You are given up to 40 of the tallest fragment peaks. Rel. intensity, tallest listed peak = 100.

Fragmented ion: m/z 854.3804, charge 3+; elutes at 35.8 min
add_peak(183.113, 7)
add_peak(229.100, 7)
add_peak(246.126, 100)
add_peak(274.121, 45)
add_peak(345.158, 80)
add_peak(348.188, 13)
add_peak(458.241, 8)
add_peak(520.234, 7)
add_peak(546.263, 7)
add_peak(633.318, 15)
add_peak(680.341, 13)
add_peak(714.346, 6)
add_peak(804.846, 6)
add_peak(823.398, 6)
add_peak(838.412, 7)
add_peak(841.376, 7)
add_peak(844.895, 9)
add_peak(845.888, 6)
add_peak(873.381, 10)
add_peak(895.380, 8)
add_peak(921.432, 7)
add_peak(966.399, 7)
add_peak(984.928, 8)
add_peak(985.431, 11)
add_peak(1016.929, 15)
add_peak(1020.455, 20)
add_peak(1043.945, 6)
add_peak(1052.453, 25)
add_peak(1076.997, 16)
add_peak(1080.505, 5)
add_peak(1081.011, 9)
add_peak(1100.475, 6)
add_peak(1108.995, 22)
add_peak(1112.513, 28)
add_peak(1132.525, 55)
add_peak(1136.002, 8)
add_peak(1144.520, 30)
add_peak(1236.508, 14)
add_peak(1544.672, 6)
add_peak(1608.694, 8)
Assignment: C(+57.02)LALATADHPM(+15.99)KPEDM(+15.99)DLGDSNK, secure
Modified residues: carbamidomethylation on C1, oxidation on M11 and oxidation on M16
Molecular formula: C104H169N29O40S3
Error: -2.0 ppm
Explained intensity: 78%
Protein match: Calcium-transporting ATPase (100113791, A0A7M7T782)
Location: 561-583
Species: Nasonia vitripennis
Precursor neutral mass: 2560.119 Da
Stretches of unproven order: C1-L2, A7-D8, P10-K12, P13-D15, M16-D17, G19-D20, S21-K23
Fragment annotation:
* 246.13 = a2
* 274.12 = b2
* 345.16 = b3
* 348.19 = y3
* 458.24 = b4
* 520.23 = y5
* 633.32 = y6
* 804.85 = y14^2
* 841.38 = y15-CH4SO^2
* 873.38 = y15^2
* 895.38 = y8
* 966.40 = y17^2
* 984.93 = y18-CH4SO^2
* 985.43 = y18-CH4SO^2+i
* 1016.93 = y18^2
* 1020.46 = y19-CH4SO^2
* 1043.95 = y19-NH3^2
* 1052.45 = y19^2
* 1077.00 = y20-CH4SO^2
* 1100.48 = y20-NH3^2
* 1109.00 = y20^2
* 1112.51 = y21-CH4SO^2
* 1136.00 = y21-NH3^2
* 1144.52 = y21^2
* 1236.51 = y11
* 1608.69 = y14

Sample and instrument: Sample origin: Nasonia vitripennis. The digesting enzyme was trypsin. Analysis was carried out on Q Exactive HF.